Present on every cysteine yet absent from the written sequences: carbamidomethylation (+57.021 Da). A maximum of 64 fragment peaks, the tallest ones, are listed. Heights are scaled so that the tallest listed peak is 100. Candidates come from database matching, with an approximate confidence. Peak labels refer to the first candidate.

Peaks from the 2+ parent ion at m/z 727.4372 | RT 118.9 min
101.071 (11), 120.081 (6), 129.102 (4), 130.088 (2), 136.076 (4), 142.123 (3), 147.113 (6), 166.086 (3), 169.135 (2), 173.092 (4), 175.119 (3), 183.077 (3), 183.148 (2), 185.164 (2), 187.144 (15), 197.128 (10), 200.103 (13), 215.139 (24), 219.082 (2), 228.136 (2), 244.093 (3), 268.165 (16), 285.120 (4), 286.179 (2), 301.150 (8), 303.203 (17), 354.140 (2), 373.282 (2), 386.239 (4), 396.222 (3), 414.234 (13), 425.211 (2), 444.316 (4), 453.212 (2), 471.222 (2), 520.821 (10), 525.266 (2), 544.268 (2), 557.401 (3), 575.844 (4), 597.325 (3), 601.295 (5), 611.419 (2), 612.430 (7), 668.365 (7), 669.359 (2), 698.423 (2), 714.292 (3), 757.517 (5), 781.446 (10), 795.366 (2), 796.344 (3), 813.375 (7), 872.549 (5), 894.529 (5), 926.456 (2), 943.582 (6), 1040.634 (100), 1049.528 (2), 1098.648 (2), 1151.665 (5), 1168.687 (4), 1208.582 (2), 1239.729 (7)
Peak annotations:
y1 +K	147.113
y3 +LI	373.282
y4 +A	444.316
y5 +L	557.401
y7 +SL	757.517
y8 +D	872.549
y9 +A	943.582
y10 +P	1040.634
y10++	520.821
y11 +Q	1168.687
y12 +A	1239.729
b2 +LT	215.139
b3 +A	286.179
b4 +Q	414.234
y1-H2O	129.102
y1-NH3	130.088
y11-NH3	1151.665
y11-H2O++	575.844
b2-H2O	197.128
b3-H2O	268.165
b4-H2O	396.222
a2	187.144
a4	386.239
int. TA	173.092
int. AQ	200.103
int. TAQ	301.150
int. PADSLL	597.325
imm Q	101.071
Assignment: LTAQPADSLLALIK
Conf.: 99%
Monoisotopic mass: 1452.8552 Da | Precursor mass error: +3.2 ppm | Organism: Rhizobium johnstonii | Neutral mass: 1452.860 Da

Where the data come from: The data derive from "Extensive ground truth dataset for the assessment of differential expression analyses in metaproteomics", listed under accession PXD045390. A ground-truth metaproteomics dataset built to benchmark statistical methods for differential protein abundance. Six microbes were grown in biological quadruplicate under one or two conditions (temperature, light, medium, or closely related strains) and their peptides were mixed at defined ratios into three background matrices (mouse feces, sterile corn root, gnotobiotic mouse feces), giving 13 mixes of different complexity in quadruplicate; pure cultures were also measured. FASP (pure cultures, matrix 1) or S-Trap (matrices 2, 3) lysis and tryptic digestion, C18 desalting; peptides mixed at defined ratios; 1 µg on 75 cm C18 nanoLC, 140 min gradient, Orbitrap Exploris 480 DDA top15. Digestion protease: trypsin. Spectra from Orbitrap Exploris 480, fragmentation method HCD.